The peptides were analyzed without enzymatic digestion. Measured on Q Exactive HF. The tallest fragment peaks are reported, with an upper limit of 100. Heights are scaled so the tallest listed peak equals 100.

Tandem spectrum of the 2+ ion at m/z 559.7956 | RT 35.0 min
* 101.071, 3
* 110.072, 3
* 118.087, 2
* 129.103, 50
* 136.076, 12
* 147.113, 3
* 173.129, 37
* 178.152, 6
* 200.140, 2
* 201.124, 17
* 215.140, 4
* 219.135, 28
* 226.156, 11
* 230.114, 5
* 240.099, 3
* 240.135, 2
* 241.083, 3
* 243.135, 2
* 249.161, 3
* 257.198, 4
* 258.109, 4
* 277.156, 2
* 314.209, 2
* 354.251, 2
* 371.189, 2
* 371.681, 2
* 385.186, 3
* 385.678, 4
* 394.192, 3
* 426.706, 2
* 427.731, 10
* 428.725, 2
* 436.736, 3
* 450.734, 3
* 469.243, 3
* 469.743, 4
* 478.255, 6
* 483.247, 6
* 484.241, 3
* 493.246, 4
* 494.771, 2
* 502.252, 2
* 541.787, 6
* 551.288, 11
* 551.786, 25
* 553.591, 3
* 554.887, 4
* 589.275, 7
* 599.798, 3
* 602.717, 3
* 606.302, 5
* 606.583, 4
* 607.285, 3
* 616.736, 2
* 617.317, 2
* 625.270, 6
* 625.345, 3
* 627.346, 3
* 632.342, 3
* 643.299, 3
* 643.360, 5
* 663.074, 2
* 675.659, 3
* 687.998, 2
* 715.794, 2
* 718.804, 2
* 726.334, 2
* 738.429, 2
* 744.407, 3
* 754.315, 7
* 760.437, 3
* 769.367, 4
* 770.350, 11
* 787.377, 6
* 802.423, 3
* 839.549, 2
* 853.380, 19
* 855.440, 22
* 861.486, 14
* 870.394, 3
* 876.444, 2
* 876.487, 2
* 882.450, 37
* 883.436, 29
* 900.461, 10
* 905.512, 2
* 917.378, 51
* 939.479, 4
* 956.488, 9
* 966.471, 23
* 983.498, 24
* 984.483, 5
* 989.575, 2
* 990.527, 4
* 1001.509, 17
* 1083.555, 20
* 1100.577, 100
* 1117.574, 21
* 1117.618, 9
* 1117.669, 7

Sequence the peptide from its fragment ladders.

In neutral form, the 2+ precursor at m/z 559.7956 has a mass of 1117.577 Da.

y fragments, read from the C-terminus, starting with one water and one proton (19.018):
y1 118.087: +99.069 = V
y2 219.135: +101.048 = T
y(n) 632.342: +413.207 = an unresolved gap
y(n) 760.437: +128.095 = K
y(n) 861.486: +101.049 = T
y(n) 990.527: +129.041 = E
Step from the final y ion to the whole peptide (MH+): 128.06 = Q

b series read N-terminus first; origin at a proton (1.007):
b2 258.109: +257.102 = maybe A + W, or E + Q; order not shown
b(n) 787.377: +529.268 = an unresolved gap
b(n) 900.461: +113.084 = L/I
b(n) 1001.509: +101.048 = T
Remainder from the last b ion to MH+ minus water: 99.06 = V

Between the cleavages of b 787.377 and y 632.342, by the precursor mass: 300.13 = maybe H + Y, or N + W; order not shown

The steps fix QETK{300.13}LTV, where a mass stands for residues that they leave open. I and L are not distinguished.

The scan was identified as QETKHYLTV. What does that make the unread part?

300.13 Da is HY, whose residues add up to 300.122.
Peptide mass: 1117.577 Da (calculated).

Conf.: very high
Matched peaks: 882.450 = b7-H2O, 883.436 = b7-NH3, 219.135 = y2, 983.498 = b8-H2O, 1001.509 = b8, 201.124 = y2-H2O, 861.486 = y7, 136.076 = immonium Y, 770.350 = b6-NH3, 551.288 = p-NH3^2+, 900.461 = b7, 787.377 = b6, 984.483 = b8-NH3, 230.114 = a2, 606.302 = b5-H2O, 385.678 = b6-NH3^2+, 990.527 = y8, 258.109 = b2, 769.367 = b6-H2O, 385.186 = b6-H2O^2+, 240.099 = b2-H2O, 450.734 = b7^2+, 607.285 = b5-NH3, 101.071 = a1, 632.342 = y5, 110.072 = immonium H, 241.083 = b2-NH3, 394.192 = b6^2+, 469.243 = b4-H2O, 760.437 = y6, 118.087 = y1, 314.209 = y3-H2O